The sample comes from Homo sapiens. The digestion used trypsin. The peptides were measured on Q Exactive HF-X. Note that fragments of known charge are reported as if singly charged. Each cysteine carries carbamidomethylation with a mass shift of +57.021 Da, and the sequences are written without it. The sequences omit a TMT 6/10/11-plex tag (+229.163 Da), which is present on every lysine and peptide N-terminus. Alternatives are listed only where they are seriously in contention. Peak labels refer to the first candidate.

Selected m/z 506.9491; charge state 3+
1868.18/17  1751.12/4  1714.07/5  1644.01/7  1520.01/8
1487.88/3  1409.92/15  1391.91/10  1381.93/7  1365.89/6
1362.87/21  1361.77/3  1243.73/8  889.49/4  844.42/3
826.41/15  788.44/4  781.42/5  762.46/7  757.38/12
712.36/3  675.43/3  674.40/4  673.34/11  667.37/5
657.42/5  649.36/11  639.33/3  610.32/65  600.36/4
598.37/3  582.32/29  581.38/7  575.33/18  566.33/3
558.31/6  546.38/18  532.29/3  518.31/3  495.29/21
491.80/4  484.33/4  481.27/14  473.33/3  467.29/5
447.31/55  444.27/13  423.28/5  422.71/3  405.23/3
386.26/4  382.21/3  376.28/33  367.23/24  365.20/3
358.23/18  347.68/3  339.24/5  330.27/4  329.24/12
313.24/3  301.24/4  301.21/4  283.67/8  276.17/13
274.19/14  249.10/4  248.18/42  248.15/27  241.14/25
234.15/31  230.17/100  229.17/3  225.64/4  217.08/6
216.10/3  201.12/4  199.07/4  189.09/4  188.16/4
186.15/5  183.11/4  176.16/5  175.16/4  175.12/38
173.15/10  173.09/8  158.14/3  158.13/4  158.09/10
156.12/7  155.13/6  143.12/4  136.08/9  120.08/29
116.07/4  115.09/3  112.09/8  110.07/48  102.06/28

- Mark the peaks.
  376.28	y1
447.31	y2
546.38	y3
675.43	y4
762.46	y5
367.23	b1
481.27	b2
241.14	b2(2+)
610.32	b3
757.38	b4
844.42	b5
422.71	b5(2+)
657.42	y4-H2O
826.41	b5-H2O
339.24	a1
582.32	a3
102.06	immonium E
110.07	immonium H
120.08	immonium F
230.17	tag ion

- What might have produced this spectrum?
  HNEFSEVAK
Probability correct: 99%
Not ruled out: none

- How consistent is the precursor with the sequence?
  theoretical_mz=506.9487; error=+0.7 ppm.

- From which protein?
  F-box only protein 5 (FBXO5, Q9UKT4), residues 359 to 367.